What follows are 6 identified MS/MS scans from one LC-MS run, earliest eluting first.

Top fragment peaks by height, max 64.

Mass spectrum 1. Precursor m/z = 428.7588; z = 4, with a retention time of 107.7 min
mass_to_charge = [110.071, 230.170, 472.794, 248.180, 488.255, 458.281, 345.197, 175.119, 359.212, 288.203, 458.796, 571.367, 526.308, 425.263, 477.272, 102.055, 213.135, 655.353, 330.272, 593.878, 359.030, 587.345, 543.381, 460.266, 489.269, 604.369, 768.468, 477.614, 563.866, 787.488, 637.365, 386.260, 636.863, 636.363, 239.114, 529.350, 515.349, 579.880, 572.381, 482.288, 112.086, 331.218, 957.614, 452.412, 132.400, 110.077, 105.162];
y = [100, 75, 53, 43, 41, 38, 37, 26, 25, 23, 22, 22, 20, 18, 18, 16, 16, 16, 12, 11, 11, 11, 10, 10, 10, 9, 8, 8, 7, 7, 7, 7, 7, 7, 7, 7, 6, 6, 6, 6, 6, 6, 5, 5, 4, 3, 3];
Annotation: 102.055 Imm-E, 110.071 Imm-H, 112.086 Imm-R-NH3, 175.119 y1, 213.135 y3 2+, 230.170 cleaved tag, 239.114 internal TH, 288.203 y2, 331.218 a1, 359.212 b1, 425.263 y3, 472.794 b4 2+, 488.255 b2, 526.308 y4, 604.369 y8-NH3 2+, 655.353 y5
Best hit: (+229.16)-EEVK(+229.16)LETHIR
Assignment confidence: very strong
Alternatives: nothing close
Calculated mass: 1711.0034 Da
Taxon: Mus musculus
Measured neutral mass: 1711.006 Da

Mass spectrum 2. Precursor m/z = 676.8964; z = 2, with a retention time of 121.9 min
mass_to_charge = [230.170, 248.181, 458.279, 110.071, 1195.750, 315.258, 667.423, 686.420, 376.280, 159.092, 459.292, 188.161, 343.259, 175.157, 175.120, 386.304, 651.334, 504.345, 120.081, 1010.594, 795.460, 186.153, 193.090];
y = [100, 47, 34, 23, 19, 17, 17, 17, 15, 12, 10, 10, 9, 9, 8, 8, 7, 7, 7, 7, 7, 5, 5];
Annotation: 230.170 cleaved tag, 315.258 a1, 343.259 b1, 376.280 y1, 458.279 b2, 504.345 y2, 667.423 y3, 686.420 b4
Best hit: (+229.16)-IDIDYQK(+229.16)
Assignment confidence: strong
Alternatives: nothing close
Calculated mass: 1351.7753 Da
Taxon: Mus musculus
Measured neutral mass: 1351.778 Da

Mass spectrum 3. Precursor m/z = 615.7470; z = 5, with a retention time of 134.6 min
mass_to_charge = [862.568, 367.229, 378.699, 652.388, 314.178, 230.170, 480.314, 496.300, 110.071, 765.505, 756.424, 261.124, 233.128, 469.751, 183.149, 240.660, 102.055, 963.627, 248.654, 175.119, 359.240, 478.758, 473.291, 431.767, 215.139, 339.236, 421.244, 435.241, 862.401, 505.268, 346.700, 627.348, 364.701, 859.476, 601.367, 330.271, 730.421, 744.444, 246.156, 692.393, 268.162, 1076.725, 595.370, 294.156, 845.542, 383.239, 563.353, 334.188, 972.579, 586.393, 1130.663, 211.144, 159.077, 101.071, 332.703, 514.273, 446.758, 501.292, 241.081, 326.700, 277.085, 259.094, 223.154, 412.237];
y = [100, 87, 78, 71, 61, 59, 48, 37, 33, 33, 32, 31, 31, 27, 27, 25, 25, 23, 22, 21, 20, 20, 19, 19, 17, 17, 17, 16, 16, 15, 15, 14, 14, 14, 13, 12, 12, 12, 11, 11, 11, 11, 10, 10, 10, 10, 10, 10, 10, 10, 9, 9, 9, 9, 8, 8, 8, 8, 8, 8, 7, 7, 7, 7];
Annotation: 101.071 Imm-Q, 102.055 Imm-E, 110.071 Imm-H, 159.077 internal SA, 175.119 y1, 183.149 internal PL-CO, 211.144 internal PL, 215.139 internal LT, 230.170 cleaved tag, 233.128 internal LM(+15.99)-CO, 240.660 b2 2+, 241.081 internal EE-H2O, 246.156 y2, 248.654 y4 2+, 259.094 internal EE, 261.124 internal LM(+15.99), 268.162 internal PLG, 277.085 internal M(+15.99)E, 294.156 internal GVH, 314.178 b3 2+, 326.700 y6 2+, 339.236 a1, 359.240 y3, 367.229 b1, 378.699 b4 2+, 383.239 y7 2+, 431.767 y8 2+, 435.241 b5 2+, 469.751 b6-H2O 2+, 473.291 internal DK(+229.16), 478.758 b6 2+, 480.314 b2, 496.300 y4, 505.268 b7-H2O 2+, 514.273 b7 2+, 563.353 b3-CH4SO, 595.370 y5, 627.348 b3, 652.388 y6, 692.393 b4-CH4SO
Best hit: (+229.16)-HLM(+15.99)ELSALDK(+229.16)QEELTPLGVHLAR
Assignment confidence: very strong
Alternatives: nothing close
Calculated mass: 3073.7000 Da
Taxon: Mus musculus
Measured neutral mass: 3073.699 Da

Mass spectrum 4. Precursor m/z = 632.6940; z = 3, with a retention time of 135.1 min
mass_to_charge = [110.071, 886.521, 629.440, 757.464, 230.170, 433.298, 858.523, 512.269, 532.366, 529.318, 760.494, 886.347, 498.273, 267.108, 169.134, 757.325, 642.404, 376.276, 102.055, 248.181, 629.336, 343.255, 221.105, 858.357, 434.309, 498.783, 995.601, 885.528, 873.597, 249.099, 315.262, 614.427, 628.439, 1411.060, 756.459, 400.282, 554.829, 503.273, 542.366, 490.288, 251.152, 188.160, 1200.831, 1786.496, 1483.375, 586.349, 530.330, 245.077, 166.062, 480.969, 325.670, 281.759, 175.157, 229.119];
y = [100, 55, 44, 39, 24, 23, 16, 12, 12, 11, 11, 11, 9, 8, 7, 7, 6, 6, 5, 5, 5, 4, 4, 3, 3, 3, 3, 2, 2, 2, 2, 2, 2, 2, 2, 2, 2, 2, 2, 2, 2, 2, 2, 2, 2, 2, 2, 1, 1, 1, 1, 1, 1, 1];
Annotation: 102.055 Imm-E, 110.071 Imm-H, 229.119 internal LD, 230.170 cleaved tag, 245.077 internal DE, 249.099 internal EH-H2O, 251.152 internal HL, 267.108 internal EH, 315.262 a1, 343.255 b1, 376.276 y1, 433.298 y2, 434.309 y2 iso1, 512.269 b7 2+, 529.318 b3, 530.330 b3 iso1, 532.366 y3, 642.404 b4
Best hit: (+229.16)-IGELDEHLMPVGK(+229.16)
Assignment confidence: very strong
Alternatives: nothing close
Calculated mass: 1895.0592 Da
Taxon: Mus musculus
Measured neutral mass: 1895.060 Da

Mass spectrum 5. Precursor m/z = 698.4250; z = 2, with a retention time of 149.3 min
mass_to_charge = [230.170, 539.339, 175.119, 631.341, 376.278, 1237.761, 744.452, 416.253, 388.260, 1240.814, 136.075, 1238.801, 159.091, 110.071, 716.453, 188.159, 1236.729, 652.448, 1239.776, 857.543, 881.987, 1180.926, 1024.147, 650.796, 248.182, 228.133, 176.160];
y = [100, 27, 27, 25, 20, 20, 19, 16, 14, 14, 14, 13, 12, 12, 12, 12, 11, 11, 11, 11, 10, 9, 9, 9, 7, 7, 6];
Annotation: 136.075 Imm-Y, 159.091 Imm-W, 230.170 cleaved tag, 376.278 y1, 388.260 a1, 416.253 b1, 539.339 y2, 631.341 b3, 652.448 y3, 744.452 b4, 857.543 b5
Best hit: (+229.16)-WTNLLYK(+229.16)
Assignment confidence: strong
Alternatives: nothing close
Calculated mass: 1394.8328 Da
Taxon: Mus musculus
Measured neutral mass: 1394.835 Da

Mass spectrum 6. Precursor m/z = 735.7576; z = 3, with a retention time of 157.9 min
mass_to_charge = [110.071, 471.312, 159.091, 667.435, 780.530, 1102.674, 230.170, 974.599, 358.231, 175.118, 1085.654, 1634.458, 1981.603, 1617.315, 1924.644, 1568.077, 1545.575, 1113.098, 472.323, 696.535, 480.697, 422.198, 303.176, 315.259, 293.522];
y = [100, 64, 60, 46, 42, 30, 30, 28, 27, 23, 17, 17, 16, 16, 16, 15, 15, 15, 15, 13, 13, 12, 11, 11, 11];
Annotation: 110.071 Imm-H, 159.091 Imm-W, 175.118 y1, 230.170 cleaved tag, 303.176 y2, 358.231 b1, 471.312 b2, 472.323 b2 iso1, 667.435 b4, 780.530 b5, 1085.654 b7-H2O
Best hit: (+229.16)-QLPVLWHQC(+57.02)LLTLAQR
Assignment confidence: strong
Alternatives: nothing close
Calculated mass: 2204.2455 Da
Taxon: Mus musculus
Measured neutral mass: 2204.251 Da

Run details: Biological source: Mus musculus. Recorded for this sample: strain: FVB; material: embryo lysate; time: embryonic day 11.5; extract: 4xS1m aptamer RNA pulldown, RNase A eluate. Enzymatic digestion was performed using trypsin. Spectra were acquired by HCD fragmentation; the instrument was LTQ Orbitrap Elite.